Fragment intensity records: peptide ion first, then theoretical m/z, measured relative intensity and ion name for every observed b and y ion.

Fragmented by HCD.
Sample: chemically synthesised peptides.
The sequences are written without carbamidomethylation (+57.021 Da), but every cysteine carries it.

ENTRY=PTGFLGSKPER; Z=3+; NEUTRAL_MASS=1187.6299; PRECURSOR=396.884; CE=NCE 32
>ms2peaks
175.119 50 [y1+]
199.108 10 [b2+]
201.111 5 [y3++]
256.129 6 [b3+]
265.158 2 [y4++]
304.162 5 [y2+]
308.674 2 [y5++]
337.185 15 [y6++]
393.727 23 [y7++]
401.214 83 [y3+]
403.198 12 [b4+]
467.261 9 [y8++]
495.772 15 [y9++]
516.282 1 [b5+]
529.309 13 [y4+]
546.296 12 [y10++]
573.303 2 [b6+]
616.341 20 [y5+]
673.363 100 [y6+]
786.447 35 [y7+]
933.515 5 [y8+]
990.537 2 [y9+]
$$$$

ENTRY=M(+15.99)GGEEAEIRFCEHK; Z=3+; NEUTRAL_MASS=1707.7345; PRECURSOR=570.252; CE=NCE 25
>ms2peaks
147.113 11 [y1+]
205.064 29 [b2+]
262.086 4 [b3+]
284.172 13 [y2+]
391.128 8 [b4+]
438.711 3 [y6++]
495.253 45 [y7++]
520.171 3 [b5+]
559.774 17 [y8++]
595.293 73 [y9++]
659.814 57 [y10++]
713.292 7 [b12++]
724.335 33 [y11++]
752.846 70 [y12++]
781.357 100 [y13++]
$$$$

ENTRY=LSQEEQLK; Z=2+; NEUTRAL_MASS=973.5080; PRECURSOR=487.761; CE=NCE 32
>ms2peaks
147.113 50 [y1+]
201.123 44 [b2+]
260.197 21 [y2+]
388.255 13 [y3+]
517.298 22 [y4+]
646.341 29 [y5+]
774.399 45 [y6+]
861.431 100 [y7+]
$$$$

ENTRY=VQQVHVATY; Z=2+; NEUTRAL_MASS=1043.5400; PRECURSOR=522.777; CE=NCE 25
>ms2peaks
182.081 65 [y1+]
228.134 78 [b2+]
283.129 63 [y2+]
296.664 3 [b5++]
346.198 8 [b6++]
354.166 6 [y3+]
356.193 16 [b3+]
381.716 18 [b7++]
409.214 4 [y7++]
432.240 24 [b8++]
453.234 3 [y4+]
455.261 5 [b4+]
473.243 21 [y8++]
590.293 22 [y5+]
592.320 17 [b5+]
689.362 20 [y6+]
691.389 23 [b6+]
762.426 62 [b7+]
817.420 100 [y7+]
863.473 36 [b8+]
945.479 15 [y8+]
$$$$

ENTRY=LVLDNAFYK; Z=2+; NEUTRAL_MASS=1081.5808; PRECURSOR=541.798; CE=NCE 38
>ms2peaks
147.113 34 [y1+]
213.160 68 [b2+]
310.176 85 [y2+]
435.721 1 [y7++]
457.245 62 [y3+]
528.282 26 [y4+]
642.325 43 [y5+]
757.352 52 [y6+]
870.436 100 [y7+]
969.504 17 [y8+]
$$$$

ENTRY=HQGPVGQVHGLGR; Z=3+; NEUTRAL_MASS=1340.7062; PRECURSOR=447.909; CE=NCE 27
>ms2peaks
175.119 17 [y1+]
232.140 9 [y2+]
266.125 35 [b2+]
270.156 35 [y5++]
288.648 3 [b6++]
319.690 11 [y6++]
323.146 7 [b3+]
345.224 4 [y3+]
352.677 4 [b7++]
402.246 56 [y4+]
412.230 21 [y8++]
470.741 8 [b9++]
499.252 10 [b10++]
510.291 16 [y10++]
519.267 11 [b5+]
538.802 83 [y11++]
539.305 100 [y5+]
576.289 7 [b6+]
602.831 19 [y12++]
638.373 18 [y6+]
704.347 24 [b7+]
766.432 5 [y7+]
803.416 16 [b8+]
823.453 19 [y8+]
922.522 5 [y9+]
1019.574 3 [y10+]
$$$$

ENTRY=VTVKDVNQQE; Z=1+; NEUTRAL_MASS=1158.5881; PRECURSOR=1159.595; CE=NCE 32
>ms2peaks
148.060 2 [y1+]
201.123 17 [b2+]
276.119 8 [y2+]
300.192 3 [b3+]
404.178 3 [y3+]
428.287 11 [b4+]
518.221 4 [y4+]
543.314 100 [b5+]
617.289 1 [y5+]
642.382 60 [b6+]
756.425 18 [b7+]
860.411 18 [y7+]
884.484 12 [b8+]
959.479 6 [y8+]
1012.542 6 [b9+]
1060.527 2 [y9+]
$$$$

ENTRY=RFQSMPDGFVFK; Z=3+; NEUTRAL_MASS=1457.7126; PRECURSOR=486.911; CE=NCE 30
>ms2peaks
147.113 9 [y1+]
197.128 1 [y3++]
216.621 4 [b3++]
260.137 3 [b4++]
294.181 11 [y2+]
304.177 10 [b2+]
393.250 7 [y3+]
405.213 34 [y7++]
432.235 15 [b3+]
519.267 100 [b4+]
540.318 2 [y4+]
597.340 20 [y5+]
650.308 28 [b5+]
712.366 18 [y6+]
809.419 69 [y7+]
$$$$

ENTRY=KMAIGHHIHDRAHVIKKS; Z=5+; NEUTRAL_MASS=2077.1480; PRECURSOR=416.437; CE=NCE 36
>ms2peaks
106.050 45 [y1+]
234.145 100 [y2+]
251.146 38 [b5++]
287.700 24 [y5++]
331.180 22 [b3+]
362.240 58 [y3+]
388.205 18 [b7++]
397.563 22 [y10+++]
435.258 8 [y11+++]
475.324 28 [y4+]
480.944 41 [y12+++]
501.285 12 [b5+]
502.262 18 [b13+++]
526.631 10 [y13+++]
527.312 25 [y9++]
545.638 77 [y14+++]
583.332 36 [y15+++]
595.841 36 [y10++]
607.011 42 [y16+++]
638.344 16 [b6+]
652.383 24 [y11++]
720.913 28 [y12++]
752.889 8 [b13++]
$$$$

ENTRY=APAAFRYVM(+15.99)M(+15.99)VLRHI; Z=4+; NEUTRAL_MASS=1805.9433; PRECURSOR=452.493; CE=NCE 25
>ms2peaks
132.102 32 [y1+]
169.097 22 [b2+]
240.134 11 [b3+]
425.262 8 [y3+]
523.279 42 [y12+++]
538.346 20 [y4+]
546.958 100 [y13+++]
579.309 86 [y14+++]
637.414 7 [y5+]
748.897 6 [y11++]
784.415 26 [y12++]
819.934 13 [y13++]
$$$$

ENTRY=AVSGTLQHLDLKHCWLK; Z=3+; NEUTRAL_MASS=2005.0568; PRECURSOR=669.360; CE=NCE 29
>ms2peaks
147.113 17 [y1+]
171.113 28 [b2+]
258.145 3 [b3+]
260.197 4 [y2+]
372.187 3 [y5++]
492.776 5 [y7++]
606.307 5 [y4+]
657.357 5 [b7+]
675.361 11 [y10++]
739.390 3 [y11++]
743.366 8 [y5+]
795.932 3 [y12++]
846.456 9 [y13++]
871.461 3 [y6+]
874.967 12 [y14++]
918.483 100 [y15++]
930.483 3 [b16++]
984.545 3 [y7+]
1099.572 7 [y8+]
1212.656 3 [y9+]
1349.715 4 [y10+]
$$$$

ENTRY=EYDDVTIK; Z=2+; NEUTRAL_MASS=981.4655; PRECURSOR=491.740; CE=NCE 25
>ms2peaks
147.113 35 [y1+]
260.197 19 [y2+]
293.113 3 [b2+]
345.687 4 [y6++]
361.245 62 [y3+]
427.219 6 [y7++]
460.313 28 [y4+]
575.340 43 [y5+]
690.367 100 [y6+]
723.283 1 [b6+]
853.430 6 [y7+]
$$$$